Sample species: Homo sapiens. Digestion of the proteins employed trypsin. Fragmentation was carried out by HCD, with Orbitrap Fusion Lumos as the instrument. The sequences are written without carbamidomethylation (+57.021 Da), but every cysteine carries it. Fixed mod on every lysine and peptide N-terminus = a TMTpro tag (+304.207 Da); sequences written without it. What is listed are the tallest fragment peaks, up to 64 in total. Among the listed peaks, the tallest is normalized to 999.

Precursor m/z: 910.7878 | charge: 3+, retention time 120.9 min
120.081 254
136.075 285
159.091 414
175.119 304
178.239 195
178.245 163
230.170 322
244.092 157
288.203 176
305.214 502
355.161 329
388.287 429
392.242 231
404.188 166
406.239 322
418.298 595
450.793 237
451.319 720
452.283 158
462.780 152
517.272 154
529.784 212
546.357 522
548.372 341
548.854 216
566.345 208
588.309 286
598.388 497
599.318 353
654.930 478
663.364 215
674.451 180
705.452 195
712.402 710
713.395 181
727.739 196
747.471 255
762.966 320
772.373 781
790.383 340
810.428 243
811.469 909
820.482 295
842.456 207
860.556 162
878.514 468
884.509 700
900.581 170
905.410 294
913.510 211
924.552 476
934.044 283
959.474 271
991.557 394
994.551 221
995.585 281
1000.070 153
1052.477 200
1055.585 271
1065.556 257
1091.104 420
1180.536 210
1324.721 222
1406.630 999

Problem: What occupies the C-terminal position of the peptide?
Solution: Arginine, R.

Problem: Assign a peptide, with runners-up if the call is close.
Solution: FM(+15.99)LVLASNQPEQFDW(+15.99)AINDR
Estimated confidence: fairly confident, 90%

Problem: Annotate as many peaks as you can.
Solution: y(11) (1406.630), b(4) (811.469), y(6)-H2O (772.373), b(3) (712.402), intact tag (305.214), b(5) (924.552), imm W (159.091), b(2) (599.318), y(6) (790.383), internal QPE (355.161), y(1) (175.119), y(7) (905.410), y(5) (588.309), b(6) (995.585), b(4)-CH4SO (747.471), imm F (120.081), b(9) (1324.721), y(9) (1180.536), y(8) (1052.477), y(3) (404.188), b(5)-CH4SO (860.556), b(1) (452.283), y(4) (517.272)

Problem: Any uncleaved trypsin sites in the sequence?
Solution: Missed sites: 0.

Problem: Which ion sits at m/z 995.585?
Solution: m/z 995.585 is labelled b(6), which refers to the first 6 residues (FMLVLA), charge 1+.

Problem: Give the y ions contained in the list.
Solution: y1, y3, y4, y5, y6, y7, y8, y9 and y11.